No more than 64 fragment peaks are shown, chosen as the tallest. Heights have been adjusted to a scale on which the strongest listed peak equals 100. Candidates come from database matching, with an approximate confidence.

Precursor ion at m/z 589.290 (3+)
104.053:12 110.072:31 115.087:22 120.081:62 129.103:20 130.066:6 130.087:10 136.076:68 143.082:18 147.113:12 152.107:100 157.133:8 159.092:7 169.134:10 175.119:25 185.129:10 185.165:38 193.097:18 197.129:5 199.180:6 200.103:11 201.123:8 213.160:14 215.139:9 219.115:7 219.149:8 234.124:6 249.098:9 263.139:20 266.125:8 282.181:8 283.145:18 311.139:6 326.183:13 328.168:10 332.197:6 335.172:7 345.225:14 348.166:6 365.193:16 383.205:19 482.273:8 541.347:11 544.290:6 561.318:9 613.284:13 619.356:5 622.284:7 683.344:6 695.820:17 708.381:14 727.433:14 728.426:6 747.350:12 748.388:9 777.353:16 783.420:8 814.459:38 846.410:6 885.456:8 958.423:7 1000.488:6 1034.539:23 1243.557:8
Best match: VLYFENDHEK[Crotonyl]TFR
Match probability: 99%
Mods: crotonylation on K10
Chemical formula: C82H116N20O24
Backbone bonds with an ion: 8 of 12
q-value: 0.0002
From protein: 4-alpha-glucanotransferase (malQ, P15977)
Position in protein: 519-531
Species: Escherichia coli
Order not shown by the fragments: V1-L2, E5-N6, K10-F12
Peak assignments:
104.053 12 unassigned
110.072 31 immonium H
115.087 22 unassigned
120.081 62 immonium F
129.103 20 unassigned
130.066 6 unassigned
130.087 10 unassigned
136.076 68 immonium Y
143.082 18 unassigned
147.113 12 unassigned
152.107 100 unassigned
157.133 8 unassigned
159.092 7 unassigned
169.134 10 unassigned
175.119 25 y1
185.129 10 unassigned
185.165 38 a2
193.097 18 unassigned
197.129 5 unassigned
199.180 6 unassigned
200.103 11 unassigned
201.123 8 unassigned
213.160 14 b2
215.139 9 unassigned
219.115 7 unassigned
219.149 8 unassigned
234.124 6 unassigned
249.098 9 unassigned
263.139 20 unassigned
266.125 8 unassigned
282.181 8 unassigned
283.145 18 unassigned
311.139 6 unassigned
326.183 13 unassigned
328.168 10 unassigned
332.197 6 unassigned
335.172 7 unassigned
345.225 14 unassigned
348.166 6 unassigned
365.193 16 unassigned
383.205 19 unassigned
482.273 8 unassigned
541.347 11 unassigned
544.290 6 unassigned
561.318 9 unassigned
613.284 13 y9-H2O++
619.356 5 y4
622.284 7 y9++
683.344 6 unassigned
695.820 17 y10++
708.381 14 unassigned
727.433 14 unassigned
728.426 6 unassigned
747.350 12 unassigned
748.388 9 y5
777.353 16 y11++
783.420 8 unassigned
814.459 38 unassigned
846.410 6 unassigned
885.456 8 y6
958.423 7 unassigned
1000.488 6 y7
1034.539 23 unassigned
1243.557 8 y9

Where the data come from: Species sampled: Escherichia coli. The study asks whether lysine crotonylation occurs in Escherichia coli and how the crotonyltransferase YjgM affects polymyxin resistance through crotonylation of PmrA. Crotonylated peptides were enriched from whole-cell protein digests and analysed by LC-MS/MS. Only one wild-type run is deposited here. Experimental condition: material: whole-cell protein; genotype: wild type; extract: crotonyl-lysine peptide enrichment. The protease used was trypsin. Note that the data were acquired on Q Exactive with HCD fragmentation.